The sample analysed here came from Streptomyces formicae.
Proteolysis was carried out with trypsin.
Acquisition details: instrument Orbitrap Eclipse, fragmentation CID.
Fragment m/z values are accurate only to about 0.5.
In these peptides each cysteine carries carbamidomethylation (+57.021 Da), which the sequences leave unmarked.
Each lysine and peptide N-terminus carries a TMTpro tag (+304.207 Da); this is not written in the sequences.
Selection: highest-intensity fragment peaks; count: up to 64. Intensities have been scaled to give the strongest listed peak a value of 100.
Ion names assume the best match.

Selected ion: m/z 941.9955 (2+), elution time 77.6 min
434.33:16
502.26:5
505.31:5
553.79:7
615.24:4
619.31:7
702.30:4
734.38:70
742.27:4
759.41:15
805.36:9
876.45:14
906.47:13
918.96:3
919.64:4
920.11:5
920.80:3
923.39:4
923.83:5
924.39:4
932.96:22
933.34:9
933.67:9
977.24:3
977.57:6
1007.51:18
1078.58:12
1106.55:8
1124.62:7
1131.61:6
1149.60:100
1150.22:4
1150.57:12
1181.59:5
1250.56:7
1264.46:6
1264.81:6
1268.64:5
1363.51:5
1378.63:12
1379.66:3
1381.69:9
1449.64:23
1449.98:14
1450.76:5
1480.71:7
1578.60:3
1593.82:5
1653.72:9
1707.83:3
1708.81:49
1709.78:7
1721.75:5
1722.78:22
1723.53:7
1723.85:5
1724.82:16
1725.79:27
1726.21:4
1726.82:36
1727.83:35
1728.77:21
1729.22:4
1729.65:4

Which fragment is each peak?
434.33: b1, 502.26: y4, 505.31: b2, 615.24: y5, 619.31: b3, 702.30: y6, 734.38: b4, 759.41: y7, 805.36: b5, 876.45: b6, 906.47: y8, 932.96: precursor-H2O²⁺, 977.57: b7, 1007.51: y9, 1078.58: y10, 1106.55: b8-H2O, 1124.62: b8, 1131.61: y11-H2O, 1149.60: y11, 1181.59: b9, 1250.56: b10-H2O, 1268.64: b10, 1378.63: y13, 1379.66: y13 iso1, 1381.69: b11, 1449.64: y14, 1480.71: b12, 1593.82: b13, 1708.81: b14, 1709.78: b14 iso1

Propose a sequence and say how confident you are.
EANDAATFGSLVIDR
Reliability: 99%

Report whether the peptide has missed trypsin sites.
Zero missed sites.

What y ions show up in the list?
y4, y5, y6, y7, y8, y9, y10, y11, y13 and y14.